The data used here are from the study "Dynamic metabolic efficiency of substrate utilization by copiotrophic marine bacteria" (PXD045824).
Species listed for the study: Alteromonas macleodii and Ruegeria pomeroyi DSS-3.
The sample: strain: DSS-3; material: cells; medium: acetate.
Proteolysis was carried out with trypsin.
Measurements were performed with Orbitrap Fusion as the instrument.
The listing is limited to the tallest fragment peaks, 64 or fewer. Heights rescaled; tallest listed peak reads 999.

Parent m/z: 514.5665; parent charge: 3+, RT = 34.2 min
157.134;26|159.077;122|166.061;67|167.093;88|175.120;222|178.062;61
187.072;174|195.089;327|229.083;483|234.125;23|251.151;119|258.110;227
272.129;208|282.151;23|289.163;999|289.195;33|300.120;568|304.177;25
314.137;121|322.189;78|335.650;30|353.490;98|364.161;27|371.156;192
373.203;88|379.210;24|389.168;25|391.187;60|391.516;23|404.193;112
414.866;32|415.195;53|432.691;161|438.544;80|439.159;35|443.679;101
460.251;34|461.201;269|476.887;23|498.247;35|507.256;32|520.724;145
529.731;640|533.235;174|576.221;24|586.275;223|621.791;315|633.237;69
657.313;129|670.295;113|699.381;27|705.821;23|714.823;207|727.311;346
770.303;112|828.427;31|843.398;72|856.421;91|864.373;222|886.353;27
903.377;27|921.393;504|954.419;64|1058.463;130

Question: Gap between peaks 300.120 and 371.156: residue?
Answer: Difference 71.036, in line with alanine (A) (residue mass 71.037).

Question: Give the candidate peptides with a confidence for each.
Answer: [+42.0106]-ADAAIHGHGHEDNR
Match confidence: firm, 99%

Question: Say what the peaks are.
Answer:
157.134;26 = ?|159.077;122 = internal-DA-CO|166.061;67 = ?|167.093;88 = internal-HG-CO|175.120;222 = y1|178.062;61 = ?
187.072;174 = internal-DA|195.089;327 = internal-HG|229.083;483 = b2|234.125;23 = ?|251.151;119 = internal-IH|258.110;227 = internal-DAA
272.129;208 = a3|282.151;23 = ?|289.163;999 = y2|289.195;33 = ?|300.120;568 = b3|304.177;25 = ?
314.137;121 = ?|322.189;78 = internal-AIH|335.650;30 = y5^2+|353.490;98 = ?|364.161;27 = y6^2+|371.156;192 = b4
373.203;88 = ?|379.210;24 = internal-AIHG|389.168;25 = internal-HGHG|391.187;60 = ?|391.516;23 = ?|404.193;112 = y3
414.866;32 = y11^3+|415.195;53 = ?|432.691;161 = y7^2+|438.544;80 = y12^3+|439.159;35 = internal-GHED|443.679;101 = ?
460.251;34 = ?|461.201;269 = y8^2+|476.887;23 = y13^3+|498.247;35 = ?|507.256;32 = ?|520.724;145 = y9-H2O^2+
529.731;640 = y9^2+|533.235;174 = y4|576.221;24 = ?|586.275;223 = y10^2+|621.791;315 = y11^2+|633.237;69 = ?
657.313;129 = y12^2+|670.295;113 = y5|699.381;27 = ?|705.821;23 = y13-H2O^2+|714.823;207 = y13^2+|727.311;346 = y6
770.303;112 = ?|828.427;31 = ?|843.398;72 = ?|856.421;91 = ?|864.373;222 = y7|886.353;27 = ?
903.377;27 = y8-H2O|921.393;504 = y8|954.419;64 = ?|1058.463;130 = y9